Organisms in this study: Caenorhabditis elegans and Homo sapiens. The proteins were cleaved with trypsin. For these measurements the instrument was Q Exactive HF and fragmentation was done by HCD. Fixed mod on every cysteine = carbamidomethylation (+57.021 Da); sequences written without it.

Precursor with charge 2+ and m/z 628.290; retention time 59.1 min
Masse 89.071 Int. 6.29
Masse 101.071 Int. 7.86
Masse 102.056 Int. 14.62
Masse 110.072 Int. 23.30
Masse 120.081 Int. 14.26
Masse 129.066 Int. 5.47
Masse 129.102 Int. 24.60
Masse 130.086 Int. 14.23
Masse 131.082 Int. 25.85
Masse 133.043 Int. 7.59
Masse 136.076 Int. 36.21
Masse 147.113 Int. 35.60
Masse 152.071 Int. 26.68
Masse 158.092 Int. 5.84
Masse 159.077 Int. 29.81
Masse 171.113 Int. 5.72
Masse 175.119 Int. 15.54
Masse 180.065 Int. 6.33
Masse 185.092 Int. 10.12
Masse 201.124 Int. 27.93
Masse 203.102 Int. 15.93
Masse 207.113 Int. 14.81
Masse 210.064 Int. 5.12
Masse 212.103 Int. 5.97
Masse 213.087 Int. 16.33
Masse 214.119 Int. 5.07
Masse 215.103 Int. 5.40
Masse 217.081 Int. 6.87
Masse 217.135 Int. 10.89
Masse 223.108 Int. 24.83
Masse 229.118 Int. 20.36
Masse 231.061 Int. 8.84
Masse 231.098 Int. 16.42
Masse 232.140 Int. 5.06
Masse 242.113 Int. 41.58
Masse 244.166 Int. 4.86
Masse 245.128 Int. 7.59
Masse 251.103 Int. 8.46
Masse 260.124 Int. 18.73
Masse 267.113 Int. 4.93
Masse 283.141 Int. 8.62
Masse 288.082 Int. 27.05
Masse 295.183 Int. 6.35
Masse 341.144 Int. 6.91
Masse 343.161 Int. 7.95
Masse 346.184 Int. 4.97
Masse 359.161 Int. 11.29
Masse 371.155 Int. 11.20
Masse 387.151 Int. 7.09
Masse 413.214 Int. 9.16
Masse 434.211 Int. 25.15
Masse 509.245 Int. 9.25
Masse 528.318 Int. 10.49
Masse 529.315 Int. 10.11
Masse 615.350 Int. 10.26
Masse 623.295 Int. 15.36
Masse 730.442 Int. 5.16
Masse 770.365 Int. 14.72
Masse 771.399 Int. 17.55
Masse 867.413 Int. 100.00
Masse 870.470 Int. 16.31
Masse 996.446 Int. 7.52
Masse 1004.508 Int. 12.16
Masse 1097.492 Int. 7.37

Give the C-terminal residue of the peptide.
Arginine (R)

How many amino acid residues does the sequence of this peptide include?
11 residues long.

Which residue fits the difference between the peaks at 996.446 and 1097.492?
Observed 101.046, residue mass 101.048, matched to threonine (T).

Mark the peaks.
175.12 y1 | 232.14 y2 | 346.18 y3 | 509.25 y4 | 623.30 y5 | 770.37 y6 | 867.41 y7 | 434.21 y7^2 | 996.45 y8 | 1097.49 y9 | 159.08 b2 | 260.12 b3 | 158.09 y1-17 | 242.11 b3-18 | 371.16 b4-18 | 131.08 a2 | 203.10 TE-28 internal | 213.09 TE-18 internal | 217.14 PF-28 internal | 231.10 TE internal | 245.13 PF internal | 102.06 imm(E) | 120.08 imm(F) | 136.08 imm(Y)

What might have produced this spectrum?
SATEPFNYNGR
Match confidence: 99%
Likely also present: DDGVVSSLAHEK [z=2] - 147.11 y1 | 231.06 b2 | 288.08 b3 | 387.15 b4 | 413.21 y3 | 771.40 y7 | 870.47 y8